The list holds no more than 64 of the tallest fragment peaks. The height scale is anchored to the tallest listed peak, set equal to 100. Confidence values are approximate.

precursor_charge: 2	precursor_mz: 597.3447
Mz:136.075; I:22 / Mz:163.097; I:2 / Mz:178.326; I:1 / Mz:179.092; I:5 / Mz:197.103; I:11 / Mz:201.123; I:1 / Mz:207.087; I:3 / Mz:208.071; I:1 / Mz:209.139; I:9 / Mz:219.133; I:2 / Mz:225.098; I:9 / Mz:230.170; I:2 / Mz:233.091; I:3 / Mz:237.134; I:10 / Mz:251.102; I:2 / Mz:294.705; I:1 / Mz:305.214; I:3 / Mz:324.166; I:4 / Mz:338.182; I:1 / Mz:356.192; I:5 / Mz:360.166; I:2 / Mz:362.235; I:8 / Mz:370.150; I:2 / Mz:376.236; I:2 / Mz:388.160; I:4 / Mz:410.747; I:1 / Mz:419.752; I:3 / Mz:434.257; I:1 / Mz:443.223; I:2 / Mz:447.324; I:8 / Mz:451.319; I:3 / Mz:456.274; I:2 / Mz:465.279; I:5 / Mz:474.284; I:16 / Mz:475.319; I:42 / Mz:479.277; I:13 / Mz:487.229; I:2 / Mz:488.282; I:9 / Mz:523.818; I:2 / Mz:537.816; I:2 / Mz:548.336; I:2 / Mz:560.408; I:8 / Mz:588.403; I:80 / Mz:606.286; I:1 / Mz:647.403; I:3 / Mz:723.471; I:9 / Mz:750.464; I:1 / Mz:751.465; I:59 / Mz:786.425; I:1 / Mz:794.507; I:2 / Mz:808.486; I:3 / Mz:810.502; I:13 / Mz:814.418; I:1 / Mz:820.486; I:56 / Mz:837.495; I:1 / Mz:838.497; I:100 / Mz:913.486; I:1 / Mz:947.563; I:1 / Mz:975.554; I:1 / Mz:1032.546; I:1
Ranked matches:
  [TMTpro]-GLIYSHVT: very high, 99%
Modifications: a TMTpro tag on the N-terminus
Chemical formula: C49[13C]7H89N11[15N]2O15
Calculated monoisotopic mass: 1192.6777 Da
Mass error: -2.4 ppm
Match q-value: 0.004
Protein: Cytoglobin (CYGB, Q8WWM9)
Protein's organism: Homo sapiens
Specificity: one end was not made by the enzyme
Order not fixed by the main ion series: none
Peak labels:
136.075 Y immonium
197.103 internal-SH-CO
201.123 y2-H2O
207.087 internal-SH-H2O
209.139 internal-HV-CO
219.133 y2
225.098 internal-SH
233.091 internal-YS-H2O
237.134 internal-HV
251.102 internal-YS
305.214 cleaved tag
324.166 internal-SHV
338.182 y3-H2O
356.192 y3
362.235 b1
370.150 internal-YSH-H2O
388.160 internal-YSH
443.223 y4
447.324 a2
475.319 b2
479.277 b6-H2O^2
487.229 internal-YSHV
488.282 b6^2
537.816 b7^2
560.408 a3
588.403 b3
606.286 y5
723.471 a4
751.465 b4
810.502 a5
820.486 b5-H2O
838.497 b5
947.563 a6
975.554 b6

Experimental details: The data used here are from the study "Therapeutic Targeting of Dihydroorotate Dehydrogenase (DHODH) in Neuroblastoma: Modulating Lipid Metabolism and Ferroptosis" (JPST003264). Sample from Homo sapiens. Experimental condition: strain: SK-N-BE(2)C; material: cells; medium: DMEM with 10% fetal bovine serum; mixed conditions: Regorafenib vs DMSO vehicle, DHODH shRNA knockdown vs LacZ control; fraction: fraction 7. Peptides were produced with trypsin as the protease. Instrument used: Orbitrap Fusion Lumos. Fragmentation used: HCD.